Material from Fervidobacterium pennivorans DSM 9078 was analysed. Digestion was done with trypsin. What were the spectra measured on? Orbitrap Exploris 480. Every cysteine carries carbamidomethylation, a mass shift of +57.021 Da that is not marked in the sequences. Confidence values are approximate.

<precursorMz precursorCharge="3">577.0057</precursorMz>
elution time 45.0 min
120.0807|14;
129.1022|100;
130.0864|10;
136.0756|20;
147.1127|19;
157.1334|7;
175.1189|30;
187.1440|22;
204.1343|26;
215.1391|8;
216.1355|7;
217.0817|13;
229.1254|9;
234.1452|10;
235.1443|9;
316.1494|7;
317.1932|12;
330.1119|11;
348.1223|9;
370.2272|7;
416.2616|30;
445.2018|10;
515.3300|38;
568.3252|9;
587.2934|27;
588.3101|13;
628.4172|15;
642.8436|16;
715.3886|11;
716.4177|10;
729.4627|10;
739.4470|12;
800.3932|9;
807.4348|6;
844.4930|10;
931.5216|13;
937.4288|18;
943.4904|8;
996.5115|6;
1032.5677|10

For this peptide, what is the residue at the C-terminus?
That is arginine (R).

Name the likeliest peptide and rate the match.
{"KKVPMITSDTLVVAAR": "confident, 99%"}

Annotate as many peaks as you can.
| m/z | ion |
|---|---|
| 175.1189 | y1 |
| 317.1932 | y3 |
| 416.2616 | y4 |
| 515.3300 | y5 |
| 628.4172 | y6 |
| 729.4627 | y7 |
| 844.4930 | y8 |
| 931.5216 | y9 |
| 1032.5677 | y10 |
| 129.1022 | b2^2 |
| 187.1440 | int. IT-28 |
| 215.1391 | int. IT |
| 217.0817 | int. DT |

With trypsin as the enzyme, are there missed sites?
The enzyme failed to cut after K1 and K2, giving a count of 2.

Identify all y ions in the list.
y1, y3, y4, y5, y6, y7, y8, y9 and y10.